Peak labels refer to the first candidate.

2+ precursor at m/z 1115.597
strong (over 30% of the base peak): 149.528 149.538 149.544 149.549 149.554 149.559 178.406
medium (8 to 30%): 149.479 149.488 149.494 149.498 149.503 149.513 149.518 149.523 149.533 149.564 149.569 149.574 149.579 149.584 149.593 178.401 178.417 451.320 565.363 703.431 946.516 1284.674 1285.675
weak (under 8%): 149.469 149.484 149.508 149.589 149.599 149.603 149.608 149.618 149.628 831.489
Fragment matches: 451.32: y1 | 565.36: y2 | 703.43: b4 | 831.49: b5 | 946.52: b6 | 1284.67: y9 | 1285.68: y9 isotope
Rank 1: [TMTpro]-GLLDQN[Deamidated]GFTADDINK[TMTpro], likely

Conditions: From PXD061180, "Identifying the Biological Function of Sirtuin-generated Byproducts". Sample species: Homo sapiens. Experimental condition: strain: HCT116; material: cell lysate; extract: soluble fraction after 48-58 °C heat gradient; multiplexed treatments: water control, O-acetyl-ADP-ribose, ADP-ribose, nicotinamide, NAD, AMP (1 mM each). Proteins were proteolysed with trypsin. Note that the data were acquired on Orbitrap Fusion Lumos with HCD fragmentation.